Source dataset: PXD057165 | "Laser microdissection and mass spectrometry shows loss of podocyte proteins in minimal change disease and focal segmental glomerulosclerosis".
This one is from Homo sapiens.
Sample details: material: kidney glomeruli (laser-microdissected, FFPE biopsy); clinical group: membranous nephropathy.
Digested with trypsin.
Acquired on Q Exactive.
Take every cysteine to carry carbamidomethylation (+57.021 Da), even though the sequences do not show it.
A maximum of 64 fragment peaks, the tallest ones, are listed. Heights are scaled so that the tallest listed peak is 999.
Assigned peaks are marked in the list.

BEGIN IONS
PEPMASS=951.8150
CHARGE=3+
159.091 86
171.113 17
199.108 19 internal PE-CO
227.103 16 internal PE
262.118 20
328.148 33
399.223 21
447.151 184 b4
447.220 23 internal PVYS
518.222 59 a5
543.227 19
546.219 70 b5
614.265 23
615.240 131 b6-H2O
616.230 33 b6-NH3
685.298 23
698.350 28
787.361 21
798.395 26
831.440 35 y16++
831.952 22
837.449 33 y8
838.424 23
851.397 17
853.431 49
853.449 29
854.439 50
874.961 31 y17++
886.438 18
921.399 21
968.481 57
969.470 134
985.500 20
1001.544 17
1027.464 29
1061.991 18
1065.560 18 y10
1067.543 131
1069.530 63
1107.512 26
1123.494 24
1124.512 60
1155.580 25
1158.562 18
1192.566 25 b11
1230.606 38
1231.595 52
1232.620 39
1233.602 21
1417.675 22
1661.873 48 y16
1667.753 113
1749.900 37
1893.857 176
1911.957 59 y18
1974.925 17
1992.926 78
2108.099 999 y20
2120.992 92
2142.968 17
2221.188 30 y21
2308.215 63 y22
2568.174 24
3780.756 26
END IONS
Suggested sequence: [Gln->pyro-Glu]-QGYDVSIPVYSPLSAEVDLPEKGPGPR, 90%
Calculated monoisotopic mass: 2852.4232 Da; Precursor error: -0.0 ppm; Intensity explained: 49%; From protein: Exostosin-2 (EXT2, Q93063); Location: 224-250; Species: Homo sapiens; Order not shown by the fragments: Q1-D4, P8-V9, P12-V17, D18-L19, P20-R27